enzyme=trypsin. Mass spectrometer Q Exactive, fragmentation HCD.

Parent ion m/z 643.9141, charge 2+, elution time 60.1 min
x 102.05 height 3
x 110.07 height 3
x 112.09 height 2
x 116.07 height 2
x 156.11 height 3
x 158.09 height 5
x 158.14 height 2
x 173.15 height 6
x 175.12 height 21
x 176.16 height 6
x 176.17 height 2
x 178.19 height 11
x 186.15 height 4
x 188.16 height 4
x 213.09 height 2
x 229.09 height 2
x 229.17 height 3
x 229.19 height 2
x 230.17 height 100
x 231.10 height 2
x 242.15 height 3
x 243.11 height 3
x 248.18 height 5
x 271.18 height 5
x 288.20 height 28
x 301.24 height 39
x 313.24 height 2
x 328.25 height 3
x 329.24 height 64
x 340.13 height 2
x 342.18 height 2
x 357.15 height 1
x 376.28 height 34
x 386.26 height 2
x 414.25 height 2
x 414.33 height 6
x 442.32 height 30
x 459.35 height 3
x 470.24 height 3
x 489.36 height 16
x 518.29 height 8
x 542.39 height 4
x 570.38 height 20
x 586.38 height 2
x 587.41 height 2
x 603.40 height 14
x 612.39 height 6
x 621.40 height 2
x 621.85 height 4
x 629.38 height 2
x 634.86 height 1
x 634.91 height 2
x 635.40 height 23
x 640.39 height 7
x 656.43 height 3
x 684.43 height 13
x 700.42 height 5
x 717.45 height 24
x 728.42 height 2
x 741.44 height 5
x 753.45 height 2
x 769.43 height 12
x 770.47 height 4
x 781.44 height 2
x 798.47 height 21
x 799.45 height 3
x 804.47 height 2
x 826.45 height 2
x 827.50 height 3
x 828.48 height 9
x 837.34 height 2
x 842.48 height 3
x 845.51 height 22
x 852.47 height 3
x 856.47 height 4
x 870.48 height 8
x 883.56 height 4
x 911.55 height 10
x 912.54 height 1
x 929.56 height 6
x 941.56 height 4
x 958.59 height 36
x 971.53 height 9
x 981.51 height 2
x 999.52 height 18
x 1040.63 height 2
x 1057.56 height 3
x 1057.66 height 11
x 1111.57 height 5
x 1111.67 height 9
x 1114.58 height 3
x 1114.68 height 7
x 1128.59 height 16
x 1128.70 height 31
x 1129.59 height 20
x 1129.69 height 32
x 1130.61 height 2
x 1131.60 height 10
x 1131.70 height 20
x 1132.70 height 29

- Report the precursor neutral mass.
  Mass (neutral) 1285.814 Da, computed as (m/z − 1.00728) × 2.

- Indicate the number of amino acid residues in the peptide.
  7 residues.

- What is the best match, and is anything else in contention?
  (tmt)-VIQNNLK(tmt)
Match probability: 99%
Alternative assignments: nothing close

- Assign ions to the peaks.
  376.28  y(1)
489.36  y(2)
603.40  y(3)
717.45  y(4)
845.51  y(5)
958.59  y(6)
329.24  b(1)
442.32  b(2)
570.38  b(3)
684.43  b(4)
798.47  b(5)
911.55  b(6)
586.38  y(3)-NH3
700.42  y(4)-NH3
828.48  y(5)-NH3
941.56  y(6)-NH3
781.44  b(5)-NH3
301.24  a(1)
414.33  a(2)
542.39  a(3)
656.43  a(4)
770.47  a(5)
883.56  a(6)
634.91  precursor-H2O++
635.40  precursor-NH3++
229.09  int NN
242.15  int IQ
243.11  int QN
342.18  int NNL
357.15  int QNN
470.24  int IQNN
230.17  whole tag

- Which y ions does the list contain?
  y1, y2, y3, y4, y5 and y6.